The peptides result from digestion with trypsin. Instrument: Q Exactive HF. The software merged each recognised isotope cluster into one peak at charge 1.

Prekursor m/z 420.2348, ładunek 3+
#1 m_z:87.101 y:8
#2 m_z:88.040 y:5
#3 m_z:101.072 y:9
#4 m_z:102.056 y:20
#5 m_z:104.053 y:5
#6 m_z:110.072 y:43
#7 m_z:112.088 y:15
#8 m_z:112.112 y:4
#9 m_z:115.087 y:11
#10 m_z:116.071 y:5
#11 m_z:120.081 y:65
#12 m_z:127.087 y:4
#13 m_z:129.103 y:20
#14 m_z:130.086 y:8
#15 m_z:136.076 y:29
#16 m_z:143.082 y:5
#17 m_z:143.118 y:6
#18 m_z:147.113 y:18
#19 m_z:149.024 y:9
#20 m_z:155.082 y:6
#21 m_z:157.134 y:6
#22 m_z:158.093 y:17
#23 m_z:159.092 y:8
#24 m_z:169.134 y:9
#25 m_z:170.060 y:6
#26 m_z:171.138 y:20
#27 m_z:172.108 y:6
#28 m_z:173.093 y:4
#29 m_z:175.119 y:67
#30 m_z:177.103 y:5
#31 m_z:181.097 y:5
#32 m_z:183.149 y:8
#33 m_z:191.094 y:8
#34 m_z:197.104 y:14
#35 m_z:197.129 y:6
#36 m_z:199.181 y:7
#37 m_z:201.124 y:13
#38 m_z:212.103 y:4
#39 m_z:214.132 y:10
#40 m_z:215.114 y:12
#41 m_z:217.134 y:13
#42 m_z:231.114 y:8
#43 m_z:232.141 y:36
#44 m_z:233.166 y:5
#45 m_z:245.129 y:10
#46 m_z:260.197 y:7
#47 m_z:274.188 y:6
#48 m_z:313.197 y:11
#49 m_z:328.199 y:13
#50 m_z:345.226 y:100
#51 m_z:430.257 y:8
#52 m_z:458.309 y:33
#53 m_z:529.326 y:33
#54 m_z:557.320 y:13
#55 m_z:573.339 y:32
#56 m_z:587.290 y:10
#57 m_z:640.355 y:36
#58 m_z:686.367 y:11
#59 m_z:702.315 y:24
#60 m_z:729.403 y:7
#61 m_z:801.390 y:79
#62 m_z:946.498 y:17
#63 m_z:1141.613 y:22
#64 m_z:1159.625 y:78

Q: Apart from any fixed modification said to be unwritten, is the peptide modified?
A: Nope.

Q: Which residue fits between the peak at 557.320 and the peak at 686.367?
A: Measured gap 129.047 versus residue mass 129.043: a match to glutamate (E).

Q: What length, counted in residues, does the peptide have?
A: Residue count: 11.

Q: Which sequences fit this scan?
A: VGRPFEDILGR (prob. 99%)

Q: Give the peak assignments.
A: y3 = 345.226 | b7 = 801.390 | y10 = 1159.625 | y1 = 175.119 | Imm-F = 120.081 | y2 = 232.141 | a5 = 529.326 | y4 = 458.309 | y5 = 573.339 | y10-H2O = 1141.613 | Imm-E = 102.056 | a2 = 129.103 | y8 = 946.498 | y1-NH3 = 158.093 | Imm-R-NH3 = 112.088 | y3-NH3 = 328.199 | int PF-CO = 217.134 | b5 = 557.320 | y2-NH3 = 215.114 | b3 = 313.197 | b6 = 686.367 | y2-H2O = 214.132 | int PF = 245.129 | Imm-D = 88.040

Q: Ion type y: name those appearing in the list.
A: y1, y2, y3, y4, y5, y8 and y10.